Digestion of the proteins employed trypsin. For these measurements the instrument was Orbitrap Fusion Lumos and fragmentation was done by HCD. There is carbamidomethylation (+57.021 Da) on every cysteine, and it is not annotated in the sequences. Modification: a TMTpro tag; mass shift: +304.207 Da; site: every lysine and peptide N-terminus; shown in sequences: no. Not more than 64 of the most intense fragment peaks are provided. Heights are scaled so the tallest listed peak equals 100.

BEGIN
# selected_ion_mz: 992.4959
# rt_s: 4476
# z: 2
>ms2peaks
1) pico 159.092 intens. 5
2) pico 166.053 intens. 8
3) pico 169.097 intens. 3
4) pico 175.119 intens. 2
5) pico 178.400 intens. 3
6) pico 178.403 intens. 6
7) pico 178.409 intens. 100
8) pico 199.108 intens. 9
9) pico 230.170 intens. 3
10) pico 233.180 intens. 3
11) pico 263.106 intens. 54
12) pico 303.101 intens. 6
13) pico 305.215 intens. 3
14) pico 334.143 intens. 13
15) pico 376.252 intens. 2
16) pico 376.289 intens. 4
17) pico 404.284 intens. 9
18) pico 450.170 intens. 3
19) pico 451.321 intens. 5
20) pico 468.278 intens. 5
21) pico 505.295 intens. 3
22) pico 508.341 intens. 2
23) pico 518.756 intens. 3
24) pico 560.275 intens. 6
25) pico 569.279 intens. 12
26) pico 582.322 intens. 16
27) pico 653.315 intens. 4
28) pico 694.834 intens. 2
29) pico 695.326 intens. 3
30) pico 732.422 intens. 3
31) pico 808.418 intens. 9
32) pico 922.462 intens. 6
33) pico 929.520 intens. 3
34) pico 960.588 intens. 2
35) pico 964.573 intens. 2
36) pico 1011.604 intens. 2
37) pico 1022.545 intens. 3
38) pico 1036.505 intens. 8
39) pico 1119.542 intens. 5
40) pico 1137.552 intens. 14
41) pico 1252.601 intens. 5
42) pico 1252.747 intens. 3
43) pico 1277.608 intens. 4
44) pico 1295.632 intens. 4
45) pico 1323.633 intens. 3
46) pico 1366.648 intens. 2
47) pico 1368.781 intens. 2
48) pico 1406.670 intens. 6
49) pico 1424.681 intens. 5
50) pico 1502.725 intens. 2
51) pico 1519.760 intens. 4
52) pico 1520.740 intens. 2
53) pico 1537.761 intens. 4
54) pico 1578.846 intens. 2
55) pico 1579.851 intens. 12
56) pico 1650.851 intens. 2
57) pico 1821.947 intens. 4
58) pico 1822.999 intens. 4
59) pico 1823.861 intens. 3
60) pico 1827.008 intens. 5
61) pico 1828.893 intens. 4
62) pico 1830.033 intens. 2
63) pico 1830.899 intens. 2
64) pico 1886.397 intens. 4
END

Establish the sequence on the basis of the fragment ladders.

Taking the precursor at m/z 992.4959 with its charge of 2+, we get a neutral mass of 1982.977 Da.

The y ladder begins at 19.018 (water plus a proton) and is read from the C-terminus:
y1 166.053: +147.035 = M(+15.99)
y2 263.106: +97.053 = P
y3 334.143: +71.037 = A
Gap from the last y ion to MH+: 1649.84 = a gap, not read here

For the b series, read from the N-terminus and start from a proton (1.007):
b1 468.278: +467.271 = Y with the terminal +304.21
b2 582.322: +114.044 = N
b4 808.418: +226.096 = possibly E + P
b5 922.462: +114.044 = N
b6 1036.505: +114.043 = N
b7 1137.552: +101.047 = T
b8 1323.633: +186.081 = W
b9 1424.681: +101.048 = T
b10 1537.761: +113.080 = L/I
b11 1650.851: +113.090 = L/I
Taking water and the last b ion from MH+ leaves 315.12 = possibly E + W

These singly charged ions give only part of the sequence: YN<226.096>NNTWTLLAPM(+15.99). Any L could be I.

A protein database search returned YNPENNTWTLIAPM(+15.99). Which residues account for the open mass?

226.096: PE, 226.095 by calculation
Its calculated mass is 1982.973 Da, and the precursor gives 1982.977.

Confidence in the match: secure
Peak annotations:
y1	166.053
y2	263.106
y3	334.143
b1	468.278
b2	582.322
b4	808.418
b5	922.462
b6	1036.505
b7	1137.552
b8	1323.633
b9	1424.681
b10	1537.761
b11	1650.851
y2-CH4SO	199.108
b7-H2O	1119.542
b9-H2O	1406.670
b10-H2O	1519.760
b10-NH3	1520.740
a8	1295.632
W immonium	159.092
cleaved tag	305.215